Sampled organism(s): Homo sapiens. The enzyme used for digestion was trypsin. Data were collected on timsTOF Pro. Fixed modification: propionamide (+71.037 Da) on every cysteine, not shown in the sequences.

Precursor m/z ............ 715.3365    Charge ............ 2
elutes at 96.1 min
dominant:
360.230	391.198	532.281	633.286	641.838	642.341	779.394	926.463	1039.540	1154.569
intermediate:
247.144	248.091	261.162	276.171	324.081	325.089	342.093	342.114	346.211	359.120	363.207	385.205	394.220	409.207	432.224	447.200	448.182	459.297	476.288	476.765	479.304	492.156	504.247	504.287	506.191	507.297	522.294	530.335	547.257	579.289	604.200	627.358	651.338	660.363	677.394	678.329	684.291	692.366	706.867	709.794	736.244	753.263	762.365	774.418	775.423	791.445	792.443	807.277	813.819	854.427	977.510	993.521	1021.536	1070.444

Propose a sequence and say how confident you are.
FLVFVANFDEND
P(correct): 99%
Runners-up: none in contention

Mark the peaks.
m/z 248.091: y(2)+
m/z 261.162: b(2)+
m/z 359.120: y(3)-H2O+
m/z 360.230: b(3)+
m/z 479.304: a(4)+
m/z 492.156: y(4)+
m/z 507.297: b(4)+
m/z 677.394: b(6)+
m/z 736.244: y(6)-NH3+
m/z 753.263: y(6)+
m/z 774.418: b(7)-NH3+
m/z 791.445: b(7)+
m/z 807.277: y(7)-NH3+
m/z 1070.444: y(9)+

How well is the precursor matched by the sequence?
Calculation gives m/z 715.3353, hence an error of +1.6 ppm.